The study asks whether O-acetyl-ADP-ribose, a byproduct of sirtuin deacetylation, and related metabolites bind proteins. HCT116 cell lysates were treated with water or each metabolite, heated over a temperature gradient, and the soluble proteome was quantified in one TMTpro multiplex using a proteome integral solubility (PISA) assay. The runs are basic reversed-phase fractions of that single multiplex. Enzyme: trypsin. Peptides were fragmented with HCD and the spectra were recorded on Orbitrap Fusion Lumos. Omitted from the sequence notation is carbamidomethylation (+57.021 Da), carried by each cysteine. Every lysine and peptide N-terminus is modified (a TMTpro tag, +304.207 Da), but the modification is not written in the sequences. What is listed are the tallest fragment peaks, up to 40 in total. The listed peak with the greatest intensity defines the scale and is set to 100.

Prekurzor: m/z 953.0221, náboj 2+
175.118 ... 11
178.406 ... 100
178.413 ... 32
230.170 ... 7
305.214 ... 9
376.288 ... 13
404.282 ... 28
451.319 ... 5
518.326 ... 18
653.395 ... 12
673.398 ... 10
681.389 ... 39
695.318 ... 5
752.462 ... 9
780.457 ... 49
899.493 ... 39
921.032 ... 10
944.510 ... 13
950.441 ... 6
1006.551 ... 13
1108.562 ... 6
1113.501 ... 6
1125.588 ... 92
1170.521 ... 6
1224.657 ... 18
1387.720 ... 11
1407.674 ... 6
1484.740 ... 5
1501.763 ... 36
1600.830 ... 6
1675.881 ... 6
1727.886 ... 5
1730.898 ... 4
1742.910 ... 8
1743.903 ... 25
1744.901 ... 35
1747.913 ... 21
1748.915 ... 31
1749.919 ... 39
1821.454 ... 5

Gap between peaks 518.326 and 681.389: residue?
The residue matching the gap of 163.063 is tyrosine (Y), residue mass 163.063.

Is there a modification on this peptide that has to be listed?
No, none to report.

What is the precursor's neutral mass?
Result 1904.030 Da; calc: (m/z − 1.00728) × 2.

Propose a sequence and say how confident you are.
VNYVPEPENSALLR
Confidence: 0.99
Runners-up: none

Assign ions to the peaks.
175.118 y1 | 673.398 y6 | 899.493 y8 | 1125.588 y10 | 1224.657 y11 | 1387.720 y12 | 1501.763 y13 | 404.282 b1 | 518.326 b2 | 681.389 b3 | 780.457 b4 | 1006.551 b6 | 1108.562 y10-NH3 | 1484.740 y13-NH3 | 376.288 a1 | 653.395 a3 | 752.462 a4 | 944.510 precursor-NH3(2+) | 305.214 intact tag

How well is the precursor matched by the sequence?
The theoretical m/z is 953.0237, which gives an error of -1.7 ppm.

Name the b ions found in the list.
b1, b2, b3, b4 and b6.

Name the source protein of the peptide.
26S proteasome non-ATPase regulatory subunit 2 (PSMD2, Q13200), residues 237 to 250.

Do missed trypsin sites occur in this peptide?
Count: 0.